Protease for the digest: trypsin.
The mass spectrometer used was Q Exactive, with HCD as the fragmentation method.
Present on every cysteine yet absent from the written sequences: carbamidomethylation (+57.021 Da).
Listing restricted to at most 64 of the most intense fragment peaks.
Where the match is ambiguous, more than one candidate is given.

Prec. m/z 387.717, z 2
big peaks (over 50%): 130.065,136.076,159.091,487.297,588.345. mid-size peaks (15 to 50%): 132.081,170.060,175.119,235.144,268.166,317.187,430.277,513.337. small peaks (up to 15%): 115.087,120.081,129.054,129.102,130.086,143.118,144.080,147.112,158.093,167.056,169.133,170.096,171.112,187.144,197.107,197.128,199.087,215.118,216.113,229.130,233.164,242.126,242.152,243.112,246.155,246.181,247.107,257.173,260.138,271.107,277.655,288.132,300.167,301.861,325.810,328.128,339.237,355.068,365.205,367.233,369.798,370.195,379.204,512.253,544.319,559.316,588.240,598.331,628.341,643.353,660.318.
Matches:
1. WTGIAAR, probability 0.99
Mods: none; Elemental formula: C35H55N11O9; Calculated mass: 773.4184 Da; Explained intensity: 40%; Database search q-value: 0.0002; Observed mass: 773.419 Da; Residues whose order the peaks leave open: I4-A5
Annotation:
y1	175.119
y2	246.155
y4	430.277
y5	487.297
y6	588.345
b2	288.132
y1-NH3	158.093
y2-NH3	229.130
y3-NH3	300.167
a2	260.138
p-NH3++	379.204
internal GI-CO	143.118
internal GI	171.112
internal GIA	242.152
immonium W	159.091